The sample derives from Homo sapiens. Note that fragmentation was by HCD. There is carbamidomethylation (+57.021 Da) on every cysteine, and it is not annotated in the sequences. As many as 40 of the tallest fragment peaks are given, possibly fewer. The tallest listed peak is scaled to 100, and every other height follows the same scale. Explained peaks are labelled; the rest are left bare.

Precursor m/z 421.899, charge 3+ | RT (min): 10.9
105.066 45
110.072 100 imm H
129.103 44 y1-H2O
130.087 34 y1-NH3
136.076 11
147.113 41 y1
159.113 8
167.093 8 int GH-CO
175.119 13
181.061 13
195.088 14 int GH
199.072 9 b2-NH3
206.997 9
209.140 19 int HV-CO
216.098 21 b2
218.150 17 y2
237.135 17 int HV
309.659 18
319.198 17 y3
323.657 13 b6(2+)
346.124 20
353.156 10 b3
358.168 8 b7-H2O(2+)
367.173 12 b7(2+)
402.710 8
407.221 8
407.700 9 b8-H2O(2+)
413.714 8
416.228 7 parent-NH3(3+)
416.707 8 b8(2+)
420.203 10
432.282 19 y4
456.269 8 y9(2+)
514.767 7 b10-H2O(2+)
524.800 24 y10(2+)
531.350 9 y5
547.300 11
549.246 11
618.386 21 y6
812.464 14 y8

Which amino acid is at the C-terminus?
That is lysine (K).

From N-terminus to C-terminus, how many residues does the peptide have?
Length: 12 residues.

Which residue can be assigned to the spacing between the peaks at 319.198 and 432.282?
With a residue mass of 113.084, leucine or isoleucine (L/I) matches the gap of 113.084.

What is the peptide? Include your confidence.
SQHVGHSVLTAK
Estimated probability: 99%

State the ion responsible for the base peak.
m/z 110.072 = imm H; the immonium ion of histidine.

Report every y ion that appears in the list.
y1, y2, y3, y4, y5, y6, y8, y9 and y10.